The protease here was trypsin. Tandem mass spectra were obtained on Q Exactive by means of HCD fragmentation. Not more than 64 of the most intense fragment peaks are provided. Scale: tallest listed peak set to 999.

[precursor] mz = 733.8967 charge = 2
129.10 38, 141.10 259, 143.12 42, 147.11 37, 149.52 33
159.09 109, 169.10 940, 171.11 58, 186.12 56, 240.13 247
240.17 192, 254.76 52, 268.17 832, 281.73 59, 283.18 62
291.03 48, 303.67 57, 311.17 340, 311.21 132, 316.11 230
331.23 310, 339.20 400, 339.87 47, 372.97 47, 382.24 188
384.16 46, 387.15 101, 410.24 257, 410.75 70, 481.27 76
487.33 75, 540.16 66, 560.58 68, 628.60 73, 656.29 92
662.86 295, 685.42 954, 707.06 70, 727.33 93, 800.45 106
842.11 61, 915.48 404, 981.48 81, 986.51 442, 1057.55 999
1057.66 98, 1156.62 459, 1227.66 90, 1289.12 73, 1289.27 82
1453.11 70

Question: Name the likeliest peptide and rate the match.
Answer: AAPAVAADDPTGVALK, probability 0.99

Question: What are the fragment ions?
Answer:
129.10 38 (y1-H2O+), 141.10 259 (AP-CO internal), 143.12 42 (AV-CO internal), 147.11 37 (y1+), 149.52 33 (?)
159.09 109 (?), 169.10 940 (AP internal), 171.11 58 (AV internal), 186.12 56 (?), 240.13 247 (b3+)
240.17 192 (?), 254.76 52 (?), 268.17 832 (PAV internal), 281.73 59 (?), 283.18 62 (a4+)
291.03 48 (?), 303.67 57 (?), 311.17 340 (b4+), 311.21 132 (?), 316.11 230 (?)
331.23 310 (y3+), 339.20 400 (APAV internal), 339.87 47 (?), 372.97 47 (?), 382.24 188 (a5+)
384.16 46 (?), 387.15 101 (?), 410.24 257 (b5+), 410.75 70 (?), 481.27 76 (b6+)
487.33 75 (y5+), 540.16 66 (?), 560.58 68 (?), 628.60 73 (?), 656.29 92 (?)
662.86 295 (y14++), 685.42 954 (y7+), 707.06 70 (?), 727.33 93 (?), 800.45 106 (y8+)
842.11 61 (?), 915.48 404 (y9+), 981.48 81 (?), 986.51 442 (y10+), 1057.55 999 (y11+)
1057.66 98 (?), 1156.62 459 (y12+), 1227.66 90 (y13+), 1289.12 73 (?), 1289.27 82 (?)
1453.11 70 (?)

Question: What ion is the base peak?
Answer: The ion y11+ accounts for m/z 1057.55: the last 11 residues (AADDPTGVALK), charge 1+.

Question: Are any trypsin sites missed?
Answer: There are none.

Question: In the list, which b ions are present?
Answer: b3, b4, b5 and b6.

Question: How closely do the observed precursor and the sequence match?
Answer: Taking 733.8961 as the calculated m/z, the error equals +0.8 ppm.